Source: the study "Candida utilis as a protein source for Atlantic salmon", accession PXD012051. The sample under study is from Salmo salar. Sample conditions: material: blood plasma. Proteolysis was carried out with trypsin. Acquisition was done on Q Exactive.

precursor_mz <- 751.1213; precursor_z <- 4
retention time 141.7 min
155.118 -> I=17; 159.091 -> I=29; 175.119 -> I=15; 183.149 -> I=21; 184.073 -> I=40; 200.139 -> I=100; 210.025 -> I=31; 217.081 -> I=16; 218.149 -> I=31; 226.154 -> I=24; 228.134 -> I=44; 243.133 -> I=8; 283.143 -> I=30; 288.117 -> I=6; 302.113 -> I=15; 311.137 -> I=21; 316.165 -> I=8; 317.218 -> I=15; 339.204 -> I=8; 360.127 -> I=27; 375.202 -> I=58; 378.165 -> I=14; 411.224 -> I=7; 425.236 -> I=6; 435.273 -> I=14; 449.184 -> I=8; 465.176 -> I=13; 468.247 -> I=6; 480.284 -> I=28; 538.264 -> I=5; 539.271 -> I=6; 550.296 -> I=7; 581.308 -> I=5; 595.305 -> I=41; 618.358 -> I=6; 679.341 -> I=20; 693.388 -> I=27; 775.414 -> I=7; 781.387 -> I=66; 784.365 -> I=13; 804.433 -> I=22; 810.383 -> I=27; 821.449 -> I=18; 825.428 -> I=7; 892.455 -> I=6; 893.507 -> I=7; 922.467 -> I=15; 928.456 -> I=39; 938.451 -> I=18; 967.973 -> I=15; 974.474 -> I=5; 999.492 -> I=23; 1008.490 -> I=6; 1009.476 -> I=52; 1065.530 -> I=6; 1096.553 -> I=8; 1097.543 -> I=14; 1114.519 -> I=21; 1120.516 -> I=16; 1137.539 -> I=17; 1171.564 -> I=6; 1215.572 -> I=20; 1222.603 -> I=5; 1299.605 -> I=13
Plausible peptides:
#1 NLFYADEPKPQLEQLTDAFWDYVAK (confidence 99%)
Mods: none | Share of listed intensity explained: 57% | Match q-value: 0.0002
Annotation:
218.149 → y2
317.218 → y3
480.284 → y4
595.305 → y5
781.387 → y6
928.456 → y7
999.492 → y8
1114.519 → y9
1215.572 → y10
228.134 → b2
375.202 → b3
538.264 → b4
200.139 → a2
217.081 → int(TD)
226.154 → int(PK)
243.133 → int(LE)
283.143 → int(FY-CO)
288.117 → int(TDA)
302.113 → int(WD)
311.137 → int(FY)
339.204 → int(PQL)
378.165 → int(DYV)
449.184 → int(FWD)
465.176 → int(WDY)
468.247 → int(PQLE)
693.388 → int(PKPQLE)
159.091 → W immonium